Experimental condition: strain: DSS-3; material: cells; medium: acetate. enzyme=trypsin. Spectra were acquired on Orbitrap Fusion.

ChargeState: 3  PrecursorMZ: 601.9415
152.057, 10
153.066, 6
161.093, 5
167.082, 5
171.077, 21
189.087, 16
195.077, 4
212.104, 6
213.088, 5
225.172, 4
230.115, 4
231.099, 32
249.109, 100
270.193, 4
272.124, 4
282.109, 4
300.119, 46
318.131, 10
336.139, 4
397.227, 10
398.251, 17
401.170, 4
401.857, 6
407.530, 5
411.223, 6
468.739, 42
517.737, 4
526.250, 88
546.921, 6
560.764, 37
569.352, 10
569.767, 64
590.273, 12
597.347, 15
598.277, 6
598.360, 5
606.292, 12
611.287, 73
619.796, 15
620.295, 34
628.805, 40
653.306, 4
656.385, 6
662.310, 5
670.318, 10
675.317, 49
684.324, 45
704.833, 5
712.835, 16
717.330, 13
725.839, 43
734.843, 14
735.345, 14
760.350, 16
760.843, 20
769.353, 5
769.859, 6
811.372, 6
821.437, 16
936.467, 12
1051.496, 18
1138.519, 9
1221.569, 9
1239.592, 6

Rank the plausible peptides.
RLQQASHDDSTQTSTE
ID confidence: 99%

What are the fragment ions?
int. ST-CO at 161.093, int. ST-H2O at 171.077, int. ST at 189.087, int. TQ-H2O at 212.104, int. TQ at 230.115, y2-H2O+ at 231.099, y2+ at 249.109, b2+ at 270.193, y3-H2O+ at 318.131, y3+ at 336.139, b3+ at 398.251, b7++ at 411.223, b8++ at 468.739, b9-NH3++ at 517.737, b9++ at 526.250, b10-H2O++ at 560.764, a5+ at 569.352, b10++ at 569.767, b5+ at 597.347, b11-H2O++ at 611.287, b11++ at 620.295, b12-H2O++ at 675.317, b12++ at 684.324, b13-H2O++ at 725.839, b13++ at 734.843, b13++ 13C at 735.345, b14-H2O++ at 769.353, b14-H2O++ 13C at 769.859, b7+ at 821.437, b8+ at 936.467, b9+ at 1051.496, b10+ at 1138.519, b11-H2O+ at 1221.569